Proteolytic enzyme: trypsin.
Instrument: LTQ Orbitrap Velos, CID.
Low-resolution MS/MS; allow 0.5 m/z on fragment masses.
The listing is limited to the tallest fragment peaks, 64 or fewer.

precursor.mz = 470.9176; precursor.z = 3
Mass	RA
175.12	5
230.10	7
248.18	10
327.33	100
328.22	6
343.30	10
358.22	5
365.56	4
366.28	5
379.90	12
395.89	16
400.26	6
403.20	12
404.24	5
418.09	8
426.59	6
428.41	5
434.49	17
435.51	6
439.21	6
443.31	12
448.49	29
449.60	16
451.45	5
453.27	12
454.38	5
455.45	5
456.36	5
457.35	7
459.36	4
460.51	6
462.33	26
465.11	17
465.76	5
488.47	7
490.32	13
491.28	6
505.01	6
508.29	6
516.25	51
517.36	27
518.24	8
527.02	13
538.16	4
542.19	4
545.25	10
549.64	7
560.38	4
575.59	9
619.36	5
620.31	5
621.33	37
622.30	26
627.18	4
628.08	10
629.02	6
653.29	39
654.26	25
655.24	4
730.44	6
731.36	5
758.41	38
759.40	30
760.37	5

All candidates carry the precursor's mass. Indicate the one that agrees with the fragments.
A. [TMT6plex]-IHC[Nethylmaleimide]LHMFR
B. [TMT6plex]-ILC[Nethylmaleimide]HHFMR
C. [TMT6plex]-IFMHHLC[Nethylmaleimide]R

[TMT6plex]-IFMHHLC[Nethylmaleimide]R, listed as C.

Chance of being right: 0.99
Annotation: 175.12 = y1 | 327.33 = y4 2+ | 343.30 = b1 | 379.90 = b4 2+ | 395.89 = y5 2+ | 403.20 = y2 | 448.49 = b5 2+ | 462.33 = a2 | 465.11 = precursor-H2O 3+ | 490.32 = b2 | 516.25 = y3 | 621.33 = b3 | 653.29 = y4 | 758.41 = b4